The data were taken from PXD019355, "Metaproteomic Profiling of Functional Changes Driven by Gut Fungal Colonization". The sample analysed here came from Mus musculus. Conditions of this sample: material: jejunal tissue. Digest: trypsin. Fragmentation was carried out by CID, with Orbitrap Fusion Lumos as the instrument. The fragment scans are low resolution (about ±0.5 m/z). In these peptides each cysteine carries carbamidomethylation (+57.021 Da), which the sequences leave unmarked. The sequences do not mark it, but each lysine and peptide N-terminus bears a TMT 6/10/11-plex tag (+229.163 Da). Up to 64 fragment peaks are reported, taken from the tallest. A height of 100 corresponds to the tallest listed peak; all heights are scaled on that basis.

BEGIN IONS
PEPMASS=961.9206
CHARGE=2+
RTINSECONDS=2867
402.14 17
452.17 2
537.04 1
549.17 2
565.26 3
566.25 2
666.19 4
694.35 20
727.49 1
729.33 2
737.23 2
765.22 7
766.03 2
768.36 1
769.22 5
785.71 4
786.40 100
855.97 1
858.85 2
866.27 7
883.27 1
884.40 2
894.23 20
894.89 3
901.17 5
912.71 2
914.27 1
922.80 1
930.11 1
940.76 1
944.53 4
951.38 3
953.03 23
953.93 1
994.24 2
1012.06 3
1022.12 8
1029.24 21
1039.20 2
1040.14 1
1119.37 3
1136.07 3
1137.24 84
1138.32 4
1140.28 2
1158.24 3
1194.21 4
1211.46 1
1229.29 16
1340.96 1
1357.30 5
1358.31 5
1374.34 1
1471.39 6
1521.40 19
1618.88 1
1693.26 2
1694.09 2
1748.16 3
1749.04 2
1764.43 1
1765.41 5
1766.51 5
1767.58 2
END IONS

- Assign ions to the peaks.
  y(6)+ 786.40
y(7)+ +D 901.17
y(9)+ +GA 1029.24
y(10)+ +E 1158.24
y(11)+ +A 1229.29
y(13)+ +YE 1521.40
b(2)+ +GD 402.14
b(3)+ +Y 565.26
b(4)+ +E 694.35
b(5)+ +A 765.22
b(6)+ +E 894.23
b(7)+ +G 951.38
b(8)+ +A 1022.12
b(9)+ +D 1137.24
b(10)+ +G 1194.21
b(11)+ +Y 1357.30
b(12)+ +N 1471.39
y(6)-NH3+ 769.22
y(9)-NH3+ 1012.06
b(9)-H2O+ 1119.37
a(4)+ 666.19
a(5)+ 737.23
a(6)+ 866.27
prec-H2O++ 953.03
b(5)+ isotope 766.03
b(9)+ isotope 1138.32

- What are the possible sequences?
  1. GDYEAEGADGYNYNR: 0.99

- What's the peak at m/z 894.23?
  What appears at m/z 894.23 is b(6)+, namely the first 6 residues (GDYEAE), charge 1+.

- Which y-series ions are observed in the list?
  y6, y7, y9, y10, y11 and y13.